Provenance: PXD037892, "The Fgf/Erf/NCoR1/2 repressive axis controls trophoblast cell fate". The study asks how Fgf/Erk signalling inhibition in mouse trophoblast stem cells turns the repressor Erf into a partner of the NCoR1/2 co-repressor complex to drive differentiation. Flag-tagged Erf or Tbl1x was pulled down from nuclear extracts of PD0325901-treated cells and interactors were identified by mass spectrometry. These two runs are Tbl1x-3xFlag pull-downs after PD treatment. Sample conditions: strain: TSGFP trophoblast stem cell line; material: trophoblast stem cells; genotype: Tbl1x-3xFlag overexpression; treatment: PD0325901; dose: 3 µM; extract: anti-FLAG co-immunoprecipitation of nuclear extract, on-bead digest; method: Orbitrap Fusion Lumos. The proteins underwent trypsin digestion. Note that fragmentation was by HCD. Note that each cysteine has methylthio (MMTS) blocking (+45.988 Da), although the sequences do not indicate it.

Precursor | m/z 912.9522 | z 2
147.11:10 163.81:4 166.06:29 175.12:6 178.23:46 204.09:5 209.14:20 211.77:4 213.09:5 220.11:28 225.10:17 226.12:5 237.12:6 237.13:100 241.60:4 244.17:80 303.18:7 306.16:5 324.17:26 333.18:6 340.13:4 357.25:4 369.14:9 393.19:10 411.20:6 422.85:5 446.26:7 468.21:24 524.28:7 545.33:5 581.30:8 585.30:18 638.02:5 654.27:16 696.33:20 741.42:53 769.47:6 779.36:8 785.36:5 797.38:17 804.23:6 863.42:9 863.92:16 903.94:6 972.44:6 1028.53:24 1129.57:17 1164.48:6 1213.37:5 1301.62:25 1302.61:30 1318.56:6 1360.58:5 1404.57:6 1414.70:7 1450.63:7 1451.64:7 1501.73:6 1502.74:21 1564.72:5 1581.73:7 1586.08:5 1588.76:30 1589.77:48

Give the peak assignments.
mz,ion
147.11,y1
244.17,y2
357.25,y3
1028.53,y9
1129.57,y10
1301.62,y12
1414.70,y13
1501.73,y14
1588.76,y15
863.42,y16++
237.13,b2
324.17,b3
411.20,b4
524.28,b5
581.30,b6
696.33,b7
797.38,b8
1581.73,b15
306.16,b3-H2O
393.19,b4-H2O
779.36,b8-H2O
1450.63,b14-H2O
1451.64,b14-NH3
1564.72,b15-NH3
209.14,a2
903.94,parent-H2O++
225.10,int HS
226.12,int PQ
863.92,y16++ isotope
1589.77,y15 isotope

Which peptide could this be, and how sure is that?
{"VHSSLGDTPQSEETLPK": "99%"}

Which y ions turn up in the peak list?
y1, y2, y3, y9, y10, y12, y13, y14, y15 and y16.

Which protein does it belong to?
Histone-lysine N-methyltransferase EHMT2 (Ehmt2, Q9Z148), residues 94 to 110.